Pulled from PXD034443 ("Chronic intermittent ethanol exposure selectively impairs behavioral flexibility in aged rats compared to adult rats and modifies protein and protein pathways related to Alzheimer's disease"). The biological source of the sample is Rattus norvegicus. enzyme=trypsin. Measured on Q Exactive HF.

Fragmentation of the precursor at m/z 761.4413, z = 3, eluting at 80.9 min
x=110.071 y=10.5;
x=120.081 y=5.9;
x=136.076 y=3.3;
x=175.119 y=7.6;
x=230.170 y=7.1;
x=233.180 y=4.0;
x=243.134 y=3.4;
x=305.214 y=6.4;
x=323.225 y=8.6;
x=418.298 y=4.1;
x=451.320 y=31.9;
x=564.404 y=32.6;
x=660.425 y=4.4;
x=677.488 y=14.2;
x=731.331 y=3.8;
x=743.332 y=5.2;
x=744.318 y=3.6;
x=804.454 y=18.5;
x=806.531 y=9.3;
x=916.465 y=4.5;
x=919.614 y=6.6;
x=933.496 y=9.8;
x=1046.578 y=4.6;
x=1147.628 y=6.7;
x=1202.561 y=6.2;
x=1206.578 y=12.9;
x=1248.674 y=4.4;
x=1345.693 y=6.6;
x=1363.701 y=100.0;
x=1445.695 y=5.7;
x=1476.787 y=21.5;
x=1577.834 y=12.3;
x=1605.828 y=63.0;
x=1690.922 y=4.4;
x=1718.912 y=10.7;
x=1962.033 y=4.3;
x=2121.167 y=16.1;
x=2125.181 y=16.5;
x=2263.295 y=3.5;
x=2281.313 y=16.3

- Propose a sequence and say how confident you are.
  (tmtpro)-ERVDELTTDLEILK(tmtpro)
Certainty: 99%

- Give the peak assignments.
  b9 at 1363.701, b11 at 1605.828, y2 at 564.404, y1 at 451.320, b10 at 1476.787, b4 at 804.454, y3 at 677.488, a11 at 1577.834, b12 at 1718.912, b5 at 933.496, y4 at 806.531, b7 at 1147.628, b9-H2O at 1345.693, y5 at 919.614, intact tag at 305.214, b6 at 1046.578, b5-NH3 at 916.465, a12 at 1690.922, b8 at 1248.674, int(EL) at 243.134